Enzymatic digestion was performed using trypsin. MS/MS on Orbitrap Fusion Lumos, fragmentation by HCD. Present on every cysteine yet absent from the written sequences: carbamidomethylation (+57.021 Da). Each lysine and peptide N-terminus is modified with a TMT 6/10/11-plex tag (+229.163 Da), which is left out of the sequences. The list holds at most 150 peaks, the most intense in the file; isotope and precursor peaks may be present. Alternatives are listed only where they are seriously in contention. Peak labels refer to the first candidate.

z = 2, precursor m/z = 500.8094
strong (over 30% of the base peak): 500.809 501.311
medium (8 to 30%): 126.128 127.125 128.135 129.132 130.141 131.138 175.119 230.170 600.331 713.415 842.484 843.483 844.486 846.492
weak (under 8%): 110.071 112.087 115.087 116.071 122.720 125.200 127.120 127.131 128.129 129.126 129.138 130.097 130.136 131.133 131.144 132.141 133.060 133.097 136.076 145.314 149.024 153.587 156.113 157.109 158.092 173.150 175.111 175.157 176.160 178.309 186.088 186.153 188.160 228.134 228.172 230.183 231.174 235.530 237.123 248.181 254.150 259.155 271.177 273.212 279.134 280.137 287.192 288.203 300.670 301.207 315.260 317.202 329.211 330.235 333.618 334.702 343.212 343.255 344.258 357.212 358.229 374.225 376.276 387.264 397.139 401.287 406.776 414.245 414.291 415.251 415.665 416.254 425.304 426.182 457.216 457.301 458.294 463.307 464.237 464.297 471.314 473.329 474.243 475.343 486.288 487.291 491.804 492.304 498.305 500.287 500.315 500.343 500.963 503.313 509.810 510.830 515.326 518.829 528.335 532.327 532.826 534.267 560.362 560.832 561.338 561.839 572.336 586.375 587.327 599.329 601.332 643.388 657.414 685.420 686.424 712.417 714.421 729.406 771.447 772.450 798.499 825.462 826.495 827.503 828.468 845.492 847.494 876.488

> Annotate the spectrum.
precursor^2+ = 500.809, precursor^2+ isotope = 501.311, b5 = 600.331, reporter ion = 131.138, y1 = 175.119, reporter ion = 129.132, reporter ion = 130.141, b6 = 713.415, tag ion = 230.170, reporter ion = 127.125, reporter ion = 128.135, reporter ion = 126.128, a6 = 685.420, b6 isotope = 714.421, y2-NH3 = 271.177, b4 = 486.288, b5 isotope = 601.332, b7 = 826.495, b2 = 358.229, y1-NH3 = 158.092, b3 = 415.251, y6 = 643.388, precursor-H2O^2+ = 491.804, reporter ion = 129.138, y2 = 288.203, b1 = 287.192, a5 = 572.336, a6 isotope = 686.424, y4-NH3 = 498.305, reporter ion = 130.136, y3 = 401.287, tag ion isotope = 231.174, immonium R-NH3 = 112.087, a4 = 458.294, reporter ion = 131.144, reporter ion = 128.129, b7 isotope = 827.503, reporter ion = 129.126, reporter ion = 127.131, a7 = 798.499, a2 = 330.235, y1-H2O = 157.109, precursor-H2O^2+ isotope = 492.304, reporter ion = 131.133, reporter ion = 127.120, b4 isotope = 487.291, y4 = 515.326, reporter ion isotope = 132.141, b3 isotope = 416.254

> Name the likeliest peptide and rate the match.
GAGANILR
Confidence: confident, 99%
Other possibilities: none

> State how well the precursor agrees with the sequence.
The computed m/z is 500.8087; the error is therefore +1.4 ppm.

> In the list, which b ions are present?
b1, b2, b3, b4, b5, b6 and b7.